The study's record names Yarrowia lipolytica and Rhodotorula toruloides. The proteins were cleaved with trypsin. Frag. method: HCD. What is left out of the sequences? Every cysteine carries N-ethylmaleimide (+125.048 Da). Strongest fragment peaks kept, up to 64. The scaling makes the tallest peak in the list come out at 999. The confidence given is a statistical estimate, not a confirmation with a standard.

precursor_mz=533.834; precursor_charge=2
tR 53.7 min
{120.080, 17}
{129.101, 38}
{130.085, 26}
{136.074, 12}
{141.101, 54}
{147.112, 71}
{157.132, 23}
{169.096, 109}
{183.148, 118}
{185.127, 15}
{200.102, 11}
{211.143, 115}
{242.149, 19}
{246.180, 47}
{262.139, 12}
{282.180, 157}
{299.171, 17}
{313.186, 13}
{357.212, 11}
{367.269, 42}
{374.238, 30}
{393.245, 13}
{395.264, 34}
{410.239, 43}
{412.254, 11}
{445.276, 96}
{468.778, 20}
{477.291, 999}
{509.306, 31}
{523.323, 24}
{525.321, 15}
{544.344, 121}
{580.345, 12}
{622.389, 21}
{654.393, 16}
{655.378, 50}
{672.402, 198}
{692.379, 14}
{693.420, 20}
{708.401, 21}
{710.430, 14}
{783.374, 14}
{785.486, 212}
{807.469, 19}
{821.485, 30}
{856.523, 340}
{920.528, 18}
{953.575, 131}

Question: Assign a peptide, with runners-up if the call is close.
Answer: LPALQVAQVK (99%)

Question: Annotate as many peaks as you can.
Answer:
147.112 → y1 +K
246.180 → y2 +V
374.238 → y3 +Q
445.276 → y4 +A
544.344 → y5 +V
672.402 → y6 +Q
785.486 → y7 +L
393.245 → y7++
856.523 → y8 +A
953.575 → y9 +P
477.291 → y9++
211.143 → b2 +LP
282.180 → b3 +A
395.264 → b4 +L
523.323 → b5 +Q
622.389 → b6 +V
693.420 → b7 +A
821.485 → b8 +Q
129.101 → y1-H2O
130.085 → y1-NH3
357.212 → y3-NH3
655.378 → y6-NH3
468.778 → y9-NH3++
183.148 → a2
367.269 → a4
525.321 → p-NH3++
141.101 → int. PA-CO
157.132 → int. AL-CO
169.096 → int. PA
185.127 → int. AL
200.102 → int. AQ
242.149 → int. LQ
299.171 → int. QVA
313.186 → int. ALQ
410.239 → int. PALQ
412.254 → int. ALQV
509.306 → int. PALQV
580.345 → int. PALQVA